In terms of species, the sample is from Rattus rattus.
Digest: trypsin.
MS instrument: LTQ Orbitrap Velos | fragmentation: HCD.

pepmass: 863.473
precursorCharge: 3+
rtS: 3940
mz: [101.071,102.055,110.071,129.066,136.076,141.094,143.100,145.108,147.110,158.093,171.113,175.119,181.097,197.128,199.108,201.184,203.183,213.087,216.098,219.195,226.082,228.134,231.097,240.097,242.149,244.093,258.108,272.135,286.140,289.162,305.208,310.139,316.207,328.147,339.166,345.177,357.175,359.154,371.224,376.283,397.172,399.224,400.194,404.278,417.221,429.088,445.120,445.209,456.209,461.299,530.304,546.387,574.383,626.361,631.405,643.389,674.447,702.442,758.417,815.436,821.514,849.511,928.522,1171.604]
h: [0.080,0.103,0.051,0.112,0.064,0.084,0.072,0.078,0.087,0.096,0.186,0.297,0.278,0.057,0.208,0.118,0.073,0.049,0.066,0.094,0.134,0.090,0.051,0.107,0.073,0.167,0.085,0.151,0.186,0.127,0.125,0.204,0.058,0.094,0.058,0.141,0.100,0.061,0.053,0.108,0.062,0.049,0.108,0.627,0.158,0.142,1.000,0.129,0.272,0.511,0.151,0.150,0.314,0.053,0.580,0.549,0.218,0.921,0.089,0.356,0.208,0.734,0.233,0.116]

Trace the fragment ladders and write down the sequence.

For the precursor at m/z 863.473 in charge state 3+, the neutral mass is 2587.397 Da.

With water plus a proton (19.018) as the starting point, the y ladder from the C-terminus reads:
y1 175.119: +156.101 = R
y2 289.162: +114.043 = N
y3 417.221: +128.059 = Q
y4 530.304: +113.083 = L/I
y5 643.389: +113.085 = L/I
y6 758.417: +115.028 = D
y7 815.436: +57.019 = G
y8 928.522: +113.086 = L/I
y10 1171.604: +243.082 = a gap that may be D + Q, or E + N, or G + W (this step gives no order)
From the last y ion to the whole peptide (MH+): 1416.80 = an open gap

For the b series, read from the N-terminus and start from a proton (1.007):
b1 404.278: +403.271 = V with the terminal +304.21
b2 461.299: +57.021 = G
b3 574.383: +113.084 = L/I
b4 631.405: +57.022 = G
b5 702.442: +71.037 = A
b6 849.511: +147.069 = F

Between the cleavages of b 849.511 and y 1171.604, by the precursor mass: 568.30 = an open gap

Putting the steps together: (+304.21)-VGLGAF[568.30][243.082]LGDLLQNR. This is not a full sequence. Leu and Ile weigh the same, so both are written L.

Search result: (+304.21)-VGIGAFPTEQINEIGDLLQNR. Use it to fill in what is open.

568.30 = PTEQI (calculated 568.286)
243.082 = NE (calculated 243.086)
Calculated mass 2587.391 Da; observed 2587.397 Da.

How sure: secure, 99%
Fragment annotation: [(702.442, "b5"), (849.511, "b6"), (404.278, "b1"), (631.405, "b4"), (643.389, "y5"), (461.299, "b2"), (815.436, "y7"), (574.383, "b3"), (175.119, "y1"), (181.097, "int(PT-H2O)"), (456.209, "int(PTEQ)"), (928.522, "y8"), (674.447, "a5"), (199.108, "int(PT)"), (821.514, "a6"), (310.139, "int(PTE-H2O)"), (171.113, "int(GI)"), (286.140, "int(IGD)"), (244.093, "int(NE)"), (417.221, "y3"), (272.135, "y2-NH3"), (530.304, "y4"), (546.387, "a3"), (226.082, "int(NE-H2O)"), (289.162, "y2"), (305.208, "intact tag"), (1171.604, "y10"), (129.066, "int(GA)"), (400.194, "y3-NH3"), (376.283, "a1"), (240.097, "int(EQ-H2O)"), (102.055, "Imm-E"), (357.175, "int(INE)"), (158.093, "y1-NH3"), (328.147, "int(PTE)"), (228.134, "int(IN)"), (758.417, "y6"), (258.108, "int(EQ)"), (101.071, "Imm-Q"), (242.149, "int(QI)"), (216.098, "int(NE-CO)"), (359.154, "int(TEQ)"), (339.166, "int(INE-H2O)"), (626.361, "y5-NH3"), (231.097, "int(TE)"), (213.087, "int(TE-H2O)"), (399.224, "int(IGDL)")]